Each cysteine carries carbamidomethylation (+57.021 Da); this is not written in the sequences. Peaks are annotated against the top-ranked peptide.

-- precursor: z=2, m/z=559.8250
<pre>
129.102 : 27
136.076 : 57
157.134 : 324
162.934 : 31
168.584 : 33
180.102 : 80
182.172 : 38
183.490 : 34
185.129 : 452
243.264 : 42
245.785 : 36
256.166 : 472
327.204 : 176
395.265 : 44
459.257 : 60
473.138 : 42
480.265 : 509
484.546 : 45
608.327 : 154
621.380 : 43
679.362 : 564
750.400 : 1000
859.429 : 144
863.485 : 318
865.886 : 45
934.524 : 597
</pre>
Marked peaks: 480.265 -> y4; 608.327 -> y5 +Q; 679.362 -> y6 +A; 750.400 -> y7 +A; 863.485 -> y8 +L; 934.524 -> y9 +A; 185.129 -> b2 +AL; 256.166 -> b3 +A; 157.134 -> a2; 327.204 -> int. ALAA
Call: ALALAAQPHAR (confident)
Mods: none
Formula: C49H83N17O13
Theoretical neutral mass: 1117.6356 Da
Error: -0.2 ppm
Bond coverage: 6 of 10
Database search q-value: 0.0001
Taxon: Trichoplusia ni
Order taken from the database: A1-L2, P8-R11

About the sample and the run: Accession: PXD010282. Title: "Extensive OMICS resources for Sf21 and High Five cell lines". Organisms in this study: Spodoptera frugiperda and Trichoplusia ni. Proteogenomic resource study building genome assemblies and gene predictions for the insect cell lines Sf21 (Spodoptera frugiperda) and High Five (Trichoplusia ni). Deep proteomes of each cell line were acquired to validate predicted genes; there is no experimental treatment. Conditions of this sample: strain: High Five; material: cells; extract: tryptic peptides, high pH reversed-phase prefractionated; method: MaxQuant Andromeda peak list, HCD FTMS. Peptides were generated by digestion with trypsin. The peak lists were processed by MaxQuant, which moves fragments of known charge to their 1+ m/z.